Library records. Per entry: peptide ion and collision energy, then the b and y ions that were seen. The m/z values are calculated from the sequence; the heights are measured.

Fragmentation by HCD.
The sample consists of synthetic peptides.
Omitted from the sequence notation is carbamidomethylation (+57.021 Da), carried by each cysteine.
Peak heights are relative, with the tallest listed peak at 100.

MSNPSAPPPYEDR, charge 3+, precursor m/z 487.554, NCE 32
175.119 = 16.00 <y1>
219.080 = 4.00 <b2>
290.146 = 10.00 <y2>
333.123 = 5.00 <b3>
340.156 = 9.00 <y5++>
388.682 = 32.01 <y6++>
419.188 = 4.00 <y3>
430.175 = 2.00 <b4>
437.209 = 25.00 <y7++>
582.252 = 12.00 <y4>
588.245 = 32.01 <b6>
679.305 = 100.00 <y5>
685.297 = 3.00 <b7>
776.357 = 60.01 <y6>
873.410 = 10.00 <y7>
944.447 = 1.00 <y8>
1042.466 = 2.00 <b10>

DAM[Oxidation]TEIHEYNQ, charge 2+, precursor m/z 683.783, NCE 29
147.076 = 100.00 <y1>
187.071 = 30.00 <b2>
261.119 = 54.98 <y2>
334.107 = 45.00 <b3>
424.183 = 6.00 <y3>
435.154 = 10.00 <b4>
472.195 = 3.00 <b8++>
553.225 = 6.00 <y4>
553.727 = 4.00 <b9++>
564.197 = 12.00 <b5>
610.748 = 10.00 <b10++>
677.281 = 6.00 <b6>
690.284 = 30.00 <y5>
803.368 = 23.00 <y6>
814.340 = 13.00 <b7>
932.411 = 16.00 <y7>
943.383 = 26.00 <b8>
1033.458 = 37.99 <y8>
1106.446 = 29.00 <b9>
1180.494 = 7.00 <y9>
1220.489 = 23.00 <b10>

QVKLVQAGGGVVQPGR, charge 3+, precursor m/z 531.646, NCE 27
165.100 = 2.00 <y3++>
175.119 = 3.00 <y1>
228.134 = 12.00 <b2>
232.140 = 1.00 <y2>
278.664 = 9.00 <y5++>
328.198 = 2.00 <y6++>
329.193 = 50.00 <y3>
348.724 = 4.00 <b6++>
356.709 = 1.00 <y7++>
384.242 = 3.00 <b7++>
412.753 = 3.00 <b8++>
413.730 = 2.00 <y9++>
441.264 = 3.00 <b9++>
449.249 = 2.00 <y10++>
457.252 = 39.99 <y4>
469.313 = 3.00 <b4>
469.775 = 17.00 <b10++>
513.278 = 1.00 <y11++>
519.309 = 7.00 <b11++>
556.320 = 100.00 <y5>
568.382 = 5.00 <b5>
568.843 = 2.00 <b12++>
655.389 = 10.00 <y6>
683.402 = 5.00 <y14++>
696.440 = 5.00 <b6>
712.410 = 14.00 <y7>
767.477 = 3.00 <b7>
769.432 = 20.00 <y8>
824.499 = 2.00 <b8>
826.453 = 25.00 <y9>
881.520 = 2.00 <b9>
897.490 = 14.00 <y10>
938.542 = 11.00 <b10>
1037.610 = 5.00 <b11>

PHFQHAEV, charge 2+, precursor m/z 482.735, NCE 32
118.086 = 8.00 <y1>
235.119 = 100.00 <b2>
247.129 = 6.00 <y2>
318.166 = 3.00 <y3>
324.156 = 93.02 <b5++>
359.675 = 45.00 <b6++>
382.187 = 10.00 <b3>
424.196 = 43.99 <b7++>
434.209 = 38.99 <y7++>
455.225 = 32.01 <y4>
510.246 = 28.00 <b4>
583.283 = 5.00 <y5>
647.305 = 27.00 <b5>
718.342 = 8.00 <b6>
730.352 = 24.00 <y6>
847.385 = 3.00 <b7>
867.411 = 14.00 <y7>

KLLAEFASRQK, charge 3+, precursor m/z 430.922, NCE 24
147.113 = 2.38 <y1>
242.186 = 2.38 <b2>
295.174 = 4.76 <y5++>
368.709 = 19.04 <y6++>
426.307 = 4.76 <b4>
433.230 = 7.14 <y7++>
468.749 = 21.42 <y8++>
518.305 = 21.42 <y4>
525.291 = 85.69 <y9++>
555.350 = 16.66 <b5>
572.827 = 7.14 <b10++>
581.833 = 100.00 <y10++>
589.342 = 19.04 <y5>
702.419 = 9.52 <b6>
736.410 = 9.52 <y6>
865.453 = 4.76 <y7>
936.490 = 7.14 <y8>

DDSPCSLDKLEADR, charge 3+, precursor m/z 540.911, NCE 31
175.119 = 20.00 <y1>
231.061 = 40.99 <b2>
290.146 = 36.01 <y2>
302.158 = 2.00 <y5++>
318.093 = 6.00 <b3>
361.183 = 11.00 <y3>
366.206 = 4.00 <y6++>
423.719 = 4.00 <y7++>
480.261 = 4.00 <y8++>
490.226 = 18.99 <y4>
523.777 = 21.00 <y9++>
566.253 = 3.00 <b10++>
575.177 = 2.00 <b5>
603.310 = 13.00 <y5>
603.793 = 37.99 <y10++>
630.774 = 2.00 <b11++>
652.319 = 100.00 <y11++>
662.209 = 58.98 <b6>
695.835 = 50.00 <y12++>
723.806 = 2.00 <b13++>
731.405 = 11.00 <y6>
753.349 = 3.00 <y13++>
775.293 = 3.00 <b7>
846.432 = 9.00 <y7>
890.320 = 2.00 <b8>
959.516 = 3.00 <y8>
1018.415 = 2.00 <b9>
1046.548 = 8.00 <y9>
1206.578 = 2.00 <y10>

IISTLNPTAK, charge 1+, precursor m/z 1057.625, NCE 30
218.150 = 10.00 <y2>
227.175 = 9.00 <b2>
319.198 = 6.00 <y3>
415.255 = 12.00 <b4>
416.250 = 100.00 <y4>
528.339 = 10.00 <b5>
530.293 = 35.01 <y5>
642.382 = 10.00 <b6>
643.377 = 10.00 <y6>
744.425 = 9.00 <y7>
831.457 = 15.00 <y8>